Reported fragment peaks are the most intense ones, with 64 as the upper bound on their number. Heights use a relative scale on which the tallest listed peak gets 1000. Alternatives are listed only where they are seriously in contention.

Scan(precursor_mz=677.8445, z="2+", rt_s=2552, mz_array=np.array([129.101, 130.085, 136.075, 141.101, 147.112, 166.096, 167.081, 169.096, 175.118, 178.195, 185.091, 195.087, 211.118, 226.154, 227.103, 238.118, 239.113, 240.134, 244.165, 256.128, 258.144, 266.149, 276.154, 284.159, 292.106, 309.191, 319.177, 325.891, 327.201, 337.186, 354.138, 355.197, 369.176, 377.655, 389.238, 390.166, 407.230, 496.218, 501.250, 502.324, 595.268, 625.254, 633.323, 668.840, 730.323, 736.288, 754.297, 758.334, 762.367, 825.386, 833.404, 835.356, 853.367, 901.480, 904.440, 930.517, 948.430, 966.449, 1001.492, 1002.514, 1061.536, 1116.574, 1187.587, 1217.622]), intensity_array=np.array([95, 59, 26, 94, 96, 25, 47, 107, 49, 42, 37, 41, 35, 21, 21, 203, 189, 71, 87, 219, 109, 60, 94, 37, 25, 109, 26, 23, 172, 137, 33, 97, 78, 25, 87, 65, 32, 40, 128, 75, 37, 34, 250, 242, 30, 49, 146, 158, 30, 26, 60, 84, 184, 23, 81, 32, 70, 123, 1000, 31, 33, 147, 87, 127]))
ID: HTDAAEEVLLEK
Estimated probability: 99%
Mods: none
Formula: C58H95N15O22
Error: -2.3 ppm
Share of listed intensity explained: 36%
Backbone bonds with an ion: 11 of 11
From protein: 3-hydroxyisobutyryl-CoA hydrolase, mitochondrial (HIBCH, Q6NVY1)
Species: Homo sapiens
Observed mass: 1353.674 Da
Order taken from the database: none
Ion assignments:
  129.101 y1-H2O
  130.085 y1-NH3
  147.112 y1
  211.118 a2
  239.113 b2
  258.144 y2-H2O
  276.154 y2
  354.138 b3
  377.655 b7++
  389.238 y3
  496.218 b5
  502.324 y4
  625.254 b6
  668.840 precursor-H2O++
  736.288 b7-H2O
  754.297 b7
  835.356 b8-H2O
  853.367 b8
  930.517 y8
  948.430 b9-H2O
  966.449 b9
  1116.574 y10
  1217.622 y11

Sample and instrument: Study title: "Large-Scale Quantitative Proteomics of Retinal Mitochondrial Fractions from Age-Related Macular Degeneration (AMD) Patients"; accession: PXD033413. Sample species: Homo sapiens. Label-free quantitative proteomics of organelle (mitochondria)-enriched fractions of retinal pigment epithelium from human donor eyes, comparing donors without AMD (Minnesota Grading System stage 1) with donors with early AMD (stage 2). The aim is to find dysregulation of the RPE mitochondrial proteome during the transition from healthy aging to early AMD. Recorded for this sample: material: retinal pigment epithelium, organelle-enriched fraction; clinical group: early AMD (Minnesota Grading System stage 2). The peptides come from proteins digested with trypsin. These spectra were measured on Orbitrap Fusion Lumos.